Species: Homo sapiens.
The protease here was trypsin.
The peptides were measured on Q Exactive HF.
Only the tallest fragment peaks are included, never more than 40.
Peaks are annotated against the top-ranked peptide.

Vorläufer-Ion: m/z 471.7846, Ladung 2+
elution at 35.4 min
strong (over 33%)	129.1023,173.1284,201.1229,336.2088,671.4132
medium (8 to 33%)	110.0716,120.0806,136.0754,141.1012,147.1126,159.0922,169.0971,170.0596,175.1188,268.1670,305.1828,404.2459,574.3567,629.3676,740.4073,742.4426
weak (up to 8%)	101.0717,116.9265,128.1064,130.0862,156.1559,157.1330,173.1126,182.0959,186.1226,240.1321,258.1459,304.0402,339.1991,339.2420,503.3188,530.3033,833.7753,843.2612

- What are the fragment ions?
  129.1023 [y1-H2O] | 130.0862 [y1-NH3] | 141.1012 [AP-CO internal] | 147.1126 [y1] | 169.0971 [AP internal] | 173.1284 [a2] | 186.1226 [y2-H2O] | 201.1229 [b2] | 240.1321 [APA internal] | 258.1459 [VTG internal] | 268.1670 [PAV internal] | 305.1828 [y3] | 336.2088 [y7 2+] | 404.2459 [y4] | 503.3188 [y5] | 574.3567 [y6] | 671.4132 [y7] | 742.4426 [y8]

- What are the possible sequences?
  #1 SLAPAVVTGK | 99%

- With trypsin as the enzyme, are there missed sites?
  None present.

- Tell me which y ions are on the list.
  y1, y3, y4, y5, y6, y7 and y8.

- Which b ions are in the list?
  b2.